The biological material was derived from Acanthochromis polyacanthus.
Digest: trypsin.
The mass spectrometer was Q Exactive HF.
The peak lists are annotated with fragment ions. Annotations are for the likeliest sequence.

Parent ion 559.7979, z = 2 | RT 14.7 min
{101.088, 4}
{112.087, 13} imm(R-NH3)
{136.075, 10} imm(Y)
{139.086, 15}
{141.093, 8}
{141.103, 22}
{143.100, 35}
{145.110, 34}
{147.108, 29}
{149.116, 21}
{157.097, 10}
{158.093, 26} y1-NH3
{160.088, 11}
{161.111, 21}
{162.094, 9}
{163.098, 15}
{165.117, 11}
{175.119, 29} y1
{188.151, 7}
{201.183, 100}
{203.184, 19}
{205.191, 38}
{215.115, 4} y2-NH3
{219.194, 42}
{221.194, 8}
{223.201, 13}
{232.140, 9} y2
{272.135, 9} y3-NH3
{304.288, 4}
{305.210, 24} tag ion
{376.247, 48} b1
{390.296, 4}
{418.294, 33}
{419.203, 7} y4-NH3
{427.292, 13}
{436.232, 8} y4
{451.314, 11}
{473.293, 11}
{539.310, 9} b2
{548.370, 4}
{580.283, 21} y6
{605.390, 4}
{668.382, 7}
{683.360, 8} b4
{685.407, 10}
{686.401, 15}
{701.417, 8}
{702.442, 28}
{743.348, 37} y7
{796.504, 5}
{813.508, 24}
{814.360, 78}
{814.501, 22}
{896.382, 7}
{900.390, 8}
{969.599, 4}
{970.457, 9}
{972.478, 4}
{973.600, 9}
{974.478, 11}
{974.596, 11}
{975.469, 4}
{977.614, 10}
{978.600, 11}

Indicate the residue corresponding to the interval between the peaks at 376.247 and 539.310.
Gap: 163.063 | Match: tyrosine (Y) | Residue mass: 163.063

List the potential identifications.
(itraq8)-AYGSFGGR
ID confidence: near certain